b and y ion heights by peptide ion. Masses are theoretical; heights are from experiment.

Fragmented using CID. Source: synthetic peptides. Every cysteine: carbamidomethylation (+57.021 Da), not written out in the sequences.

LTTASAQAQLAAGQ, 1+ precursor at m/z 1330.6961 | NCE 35
459.256 16 y5
474.256 8 b5
545.293 3 b6
587.315 90 y6
658.352 99 y7
673.352 59 b7
744.389 75 b8
786.410 122 y8
857.448 148 y9
872.447 289 b9
944.480 111 y10
985.531 602 b10
1015.517 41 y11
1056.568 656 b11
1116.564 61 y12
1127.605 999 b12
1184.627 522 b13
1217.612 7 y13

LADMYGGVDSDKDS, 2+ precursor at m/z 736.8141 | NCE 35
221.077 24 y2
300.155 244 b3
349.172 82 y3
383.167 3 y7 2+
431.196 80 b4
440.188 4 y9 2+
464.199 96 y4
521.720 53 y10 2+
551.231 214 y5
587.240 17 y11 2+
594.259 330 b5
626.779 29 b12 2+
644.754 110 y12 2+
651.281 111 b6
666.258 467 y6
680.272 76 y13 2+
684.293 999 b13 2+
708.302 63 b7
765.326 58 y7
807.371 275 b8
822.348 261 y8
879.369 899 y9
922.398 184 b9
1009.430 55 b10
1042.432 546 y10
1124.456 143 b11
1173.473 125 y11
1252.551 161 b12
1288.500 282 y12
1359.537 20 y13
1367.578 11 b13

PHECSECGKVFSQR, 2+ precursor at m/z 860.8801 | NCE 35
303.178 34 y2
364.162 92 b3
390.210 180 y3
411.235 1 y7 2+
491.250 20 y8 2+
524.192 58 b4
537.278 521 y4
543.211 8 b9 2+
611.224 50 b5
636.346 414 y5
666.279 13 b11 2+
679.303 83 y11 2+
740.267 222 b6
743.824 715 y12 2+
764.441 115 y6
773.824 31 b13 2+
812.354 999 y13 2+
821.463 343 y7
900.297 146 b7
957.319 70 b8
981.493 458 y8
1085.414 238 b9
1110.536 191 y9
1184.482 183 b10
1197.568 331 y10
1331.551 211 b11
1357.599 585 y11
1418.583 44 b12
1486.641 504 y12
1546.641 74 b13
1623.700 20 y13

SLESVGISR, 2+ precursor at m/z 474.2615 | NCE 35
175.119 24 y1
201.123 324 b2
262.151 242 y2
266.166 4 y5 2+
309.682 1 y6 2+
330.166 143 b3
374.203 82 y7 2+
375.235 114 y3
417.198 94 b4
430.745 19 y8 2+
432.257 999 y4
516.266 232 b5
531.325 123 y5
573.288 53 b6
618.357 404 y6
686.372 94 b7
747.400 829 y7
773.404 20 b8
860.484 1 y8

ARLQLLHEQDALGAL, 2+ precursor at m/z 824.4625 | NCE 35
260.160 2 y3
341.230 5 b3
373.245 13 y4
416.761 11 b7 2+
444.282 16 y5
469.288 28 b4
477.238 1 y9 2+
481.283 15 b8 2+
545.312 45 b9 2+
559.309 7 y6
582.372 64 b5
590.322 1 y11 2+
602.825 279 b10 2+
638.344 609 b11 2+
654.351 2 y12 2+
687.367 24 y7
694.886 339 b12 2+
695.456 394 b6
723.397 442 b13 2+
758.915 999 b14 2+
816.410 35 y8
832.515 138 b7
953.469 129 y9
961.558 105 b8
1066.553 38 y10
1089.616 56 b9
1179.637 17 y11
1204.643 85 b10
1275.680 48 b11
1307.695 3 y12
1388.765 10 b12
1420.779 12 y13
1445.786 2 b13
1516.823 1 b14